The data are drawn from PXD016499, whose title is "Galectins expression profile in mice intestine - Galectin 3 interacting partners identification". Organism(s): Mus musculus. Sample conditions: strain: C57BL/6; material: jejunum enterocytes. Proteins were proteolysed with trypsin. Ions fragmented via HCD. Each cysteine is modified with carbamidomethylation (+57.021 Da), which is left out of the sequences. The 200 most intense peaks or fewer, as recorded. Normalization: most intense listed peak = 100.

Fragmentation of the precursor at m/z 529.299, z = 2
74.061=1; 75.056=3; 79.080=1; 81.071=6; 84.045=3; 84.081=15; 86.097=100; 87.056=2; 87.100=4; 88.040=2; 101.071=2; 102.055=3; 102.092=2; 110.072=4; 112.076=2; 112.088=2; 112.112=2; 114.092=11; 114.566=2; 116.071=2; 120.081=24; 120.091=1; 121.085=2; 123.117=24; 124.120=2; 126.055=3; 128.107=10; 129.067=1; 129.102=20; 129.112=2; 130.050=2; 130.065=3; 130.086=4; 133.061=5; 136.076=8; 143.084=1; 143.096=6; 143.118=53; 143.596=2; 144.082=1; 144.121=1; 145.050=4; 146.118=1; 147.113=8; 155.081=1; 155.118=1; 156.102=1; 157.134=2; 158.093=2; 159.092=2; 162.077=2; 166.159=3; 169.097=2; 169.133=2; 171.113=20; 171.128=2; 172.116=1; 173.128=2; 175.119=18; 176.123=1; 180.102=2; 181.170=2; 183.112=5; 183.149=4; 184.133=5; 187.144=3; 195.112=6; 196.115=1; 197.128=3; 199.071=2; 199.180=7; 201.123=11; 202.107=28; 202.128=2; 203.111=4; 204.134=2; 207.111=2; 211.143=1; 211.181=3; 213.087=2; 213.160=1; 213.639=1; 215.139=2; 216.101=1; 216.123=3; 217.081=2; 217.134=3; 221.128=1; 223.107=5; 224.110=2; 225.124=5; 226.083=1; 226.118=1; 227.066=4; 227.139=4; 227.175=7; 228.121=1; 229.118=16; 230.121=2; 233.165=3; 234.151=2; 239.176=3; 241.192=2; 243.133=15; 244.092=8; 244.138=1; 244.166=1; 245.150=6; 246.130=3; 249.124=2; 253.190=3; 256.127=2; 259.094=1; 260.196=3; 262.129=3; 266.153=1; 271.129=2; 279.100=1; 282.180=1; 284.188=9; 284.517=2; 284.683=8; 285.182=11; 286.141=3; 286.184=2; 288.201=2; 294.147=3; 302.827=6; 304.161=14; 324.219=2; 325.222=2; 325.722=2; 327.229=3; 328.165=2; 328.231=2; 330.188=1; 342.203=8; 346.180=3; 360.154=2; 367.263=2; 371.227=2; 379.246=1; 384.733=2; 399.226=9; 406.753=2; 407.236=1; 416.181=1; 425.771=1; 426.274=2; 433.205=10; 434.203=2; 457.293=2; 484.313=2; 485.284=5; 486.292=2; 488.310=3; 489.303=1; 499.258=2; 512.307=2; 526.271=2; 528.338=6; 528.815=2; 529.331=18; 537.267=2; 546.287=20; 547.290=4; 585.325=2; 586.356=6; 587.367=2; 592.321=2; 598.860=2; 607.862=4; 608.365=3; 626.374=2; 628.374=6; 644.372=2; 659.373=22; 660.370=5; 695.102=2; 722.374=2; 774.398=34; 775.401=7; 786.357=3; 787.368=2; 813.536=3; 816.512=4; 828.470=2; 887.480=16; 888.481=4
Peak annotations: 175.119 (y1 +R), 304.161 (y2 +E), 433.205 (y3 +E), 546.287 (y4 +I), 659.373 (y5 +L), 330.188 (y5++), 774.398 (y6 +D), 887.480 (y7 +I), 171.113 (b2 +GI), 399.226 (b4 +ID), 512.307 (b5 +L), 158.093 (y1-NH3), 416.181 (y3-NH3), 143.118 (a2), 371.227 (a4), 484.313 (a5), 199.180 (int(II-CO)), 201.123 (int(ID-CO)), 215.139 (int(IE-CO)), 225.124 (int(IE-H2O)), 227.175 (int(II)), 229.118 (int(ID)), 243.133 (int(IE)), 259.094 (int(EE)), 342.203 (int(IID)), 84.045 (immonium E-H2O), 86.097 (immonium L/I), 88.040 (immonium D), 102.055 (immonium E), 112.088 (immonium R-NH3), 129.112 (immonium R), 87.100 (immonium L/I 13C), 144.121 (a2 13C), 172.116 (b2 13C), 176.123 (y1 13C), 202.128 (int(ID-CO) 13C), 230.121 (int(ID) 13C), 244.138 (int(IE) 13C), 547.290 (y4 13C), 660.370 (y5 13C), 775.401 (y6 13C), 888.481 (y7 13C)
Match: GIIDLIEER
ID confidence: 0.99
Other contenders: none close
Modified residues: none; Monoisotopic mass: 1056.5815 Da; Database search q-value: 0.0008; Protein: Elongation factor G, mitochondrial (Gfm1, Q8K0D5); Protein positions: 214-222; Species: Mus musculus; Measured neutral mass: 1056.583 Da